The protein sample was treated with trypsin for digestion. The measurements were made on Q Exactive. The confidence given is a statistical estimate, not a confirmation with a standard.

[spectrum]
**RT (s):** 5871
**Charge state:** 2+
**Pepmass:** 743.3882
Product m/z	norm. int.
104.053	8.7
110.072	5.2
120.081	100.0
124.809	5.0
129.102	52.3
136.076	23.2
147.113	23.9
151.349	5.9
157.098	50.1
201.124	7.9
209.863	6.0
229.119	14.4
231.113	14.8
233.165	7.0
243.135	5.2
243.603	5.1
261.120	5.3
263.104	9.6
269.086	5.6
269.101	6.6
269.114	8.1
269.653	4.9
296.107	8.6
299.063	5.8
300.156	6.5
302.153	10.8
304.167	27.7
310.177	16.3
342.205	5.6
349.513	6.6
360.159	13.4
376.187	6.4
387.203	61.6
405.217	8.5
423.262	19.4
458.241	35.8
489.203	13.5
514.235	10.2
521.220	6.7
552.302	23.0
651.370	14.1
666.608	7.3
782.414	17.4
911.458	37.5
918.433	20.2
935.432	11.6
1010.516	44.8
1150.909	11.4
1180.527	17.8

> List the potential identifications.
[Carbamyl]-LFTAVEMVELYK (prob. 0.90)

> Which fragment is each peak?
y1 (147.113) | y2 (310.177) | y3 (423.262) | y4 (552.302) | y5 (651.370) | y6 (782.414) | y7 (911.458) | y8 (1010.516) | b1 (157.098) | b2 (304.167) | b3 (405.217) | b3-H2O (387.203) | b4-H2O (458.241) | a1 (129.102) | internal VE-CO (201.124) | internal VE (229.119) | internal EL (243.135) | internal AVE (300.156) | internal VEL (342.205) | internal VEM (360.159) | internal EMVE (489.203) | immonium M (104.053) | immonium F (120.081) | immonium Y (136.076)